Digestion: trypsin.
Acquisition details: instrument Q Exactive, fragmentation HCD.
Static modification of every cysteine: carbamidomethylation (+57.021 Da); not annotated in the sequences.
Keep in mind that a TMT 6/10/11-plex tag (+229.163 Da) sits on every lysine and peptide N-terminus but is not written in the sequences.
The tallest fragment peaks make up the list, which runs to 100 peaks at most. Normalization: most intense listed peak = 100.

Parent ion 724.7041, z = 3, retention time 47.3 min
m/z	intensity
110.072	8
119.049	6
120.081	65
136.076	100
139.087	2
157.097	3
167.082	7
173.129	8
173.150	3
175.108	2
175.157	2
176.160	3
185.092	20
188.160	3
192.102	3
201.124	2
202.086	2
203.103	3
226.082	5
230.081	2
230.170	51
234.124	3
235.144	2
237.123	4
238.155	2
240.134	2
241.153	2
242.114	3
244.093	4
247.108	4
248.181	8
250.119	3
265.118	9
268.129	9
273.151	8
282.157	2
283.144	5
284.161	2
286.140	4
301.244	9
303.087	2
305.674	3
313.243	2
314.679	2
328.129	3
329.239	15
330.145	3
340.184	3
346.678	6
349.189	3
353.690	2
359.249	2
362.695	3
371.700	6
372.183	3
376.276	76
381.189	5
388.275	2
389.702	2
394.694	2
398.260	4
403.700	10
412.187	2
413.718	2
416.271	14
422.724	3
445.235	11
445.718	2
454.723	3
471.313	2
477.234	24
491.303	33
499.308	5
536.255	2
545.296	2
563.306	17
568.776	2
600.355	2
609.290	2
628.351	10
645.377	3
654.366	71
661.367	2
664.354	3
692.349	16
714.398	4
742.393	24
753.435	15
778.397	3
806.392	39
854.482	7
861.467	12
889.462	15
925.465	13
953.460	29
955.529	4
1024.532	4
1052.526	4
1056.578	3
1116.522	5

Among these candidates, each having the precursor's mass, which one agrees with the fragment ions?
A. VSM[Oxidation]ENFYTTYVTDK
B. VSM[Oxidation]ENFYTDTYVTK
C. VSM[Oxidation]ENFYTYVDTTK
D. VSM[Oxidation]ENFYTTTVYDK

Answer: D
Matched b and y ions: 12 for A, 10 for B, 10 for C and 14 for D.

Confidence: 0.99
Fragment assignments:
  376.276 y1
  491.303 y2
  654.366 y3
  753.435 y4
  854.482 y5
  955.529 y6
  1056.578 y7
  329.239 b1
  416.271 b2
  563.306 b3
  692.349 b4
  806.392 b5
  953.460 b6
  1116.522 b7
  359.249 y1-NH3
  398.260 b2-H2O
  499.308 b3-CH4SO
  545.296 b3-H2O
  628.351 b4-CH4SO
  742.393 b5-CH4SO
  889.462 b6-CH4SO
  1052.526 b7-CH4SO
  301.244 a1
  388.275 a2
  664.354 a4
  778.397 a5
  925.465 a6
  173.129 internal-TV-CO
  175.108 internal-TT-CO
  185.092 internal-TT-H2O
  201.124 internal-TV
  203.103 internal-TT
  226.082 internal-EN-H2O
  237.123 internal-YT-CO
  244.093 internal-EN
  247.108 internal-YT-H2O
  265.118 internal-YT
  412.187 internal-FYT
  120.081 imm(F)
  136.076 imm(Y)
  230.170 whole tag